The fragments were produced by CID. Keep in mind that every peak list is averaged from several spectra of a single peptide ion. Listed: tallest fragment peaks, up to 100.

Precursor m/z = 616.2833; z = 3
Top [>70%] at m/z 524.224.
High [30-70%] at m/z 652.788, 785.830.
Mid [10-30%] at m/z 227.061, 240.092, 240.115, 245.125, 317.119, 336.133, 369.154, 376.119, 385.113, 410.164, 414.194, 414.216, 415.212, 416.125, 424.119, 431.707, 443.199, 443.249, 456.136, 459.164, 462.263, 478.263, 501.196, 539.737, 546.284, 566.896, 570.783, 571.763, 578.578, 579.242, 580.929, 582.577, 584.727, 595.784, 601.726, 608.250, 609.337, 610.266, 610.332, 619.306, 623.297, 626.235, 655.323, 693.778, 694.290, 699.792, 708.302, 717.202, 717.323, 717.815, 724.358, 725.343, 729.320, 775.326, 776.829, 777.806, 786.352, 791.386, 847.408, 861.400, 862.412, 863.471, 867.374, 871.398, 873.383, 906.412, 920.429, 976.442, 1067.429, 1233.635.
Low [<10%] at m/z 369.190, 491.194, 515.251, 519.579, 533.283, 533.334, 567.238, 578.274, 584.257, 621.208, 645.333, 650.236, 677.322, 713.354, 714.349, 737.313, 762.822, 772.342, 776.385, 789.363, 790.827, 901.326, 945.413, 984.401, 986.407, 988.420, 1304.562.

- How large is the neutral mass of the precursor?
  First m/z − 1.00728, then × 3: 1845.828 Da.

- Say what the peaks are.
  462.26: y4
609.34: y5
724.36: y6
861.40: y7
976.44: y8
1304.56: y11
652.79: y11^2
717.32: y12^2
785.83: y13^2
524.22: y13^3
867.37: y14^2
578.58: y14^3
414.22: b3
871.40: b7
986.41: b8
245.13: y2-NH3
608.25: y10-H2O^2
708.30: y12-H2O^2
776.83: y13-H2O^2
725.34: b6-H2O
610.27: precursor-H2O^3
610.33: y5 isotope
717.82: y12^2 isotope

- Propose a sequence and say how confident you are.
  LYHEAEQDHDFLSSR
Confidence: secure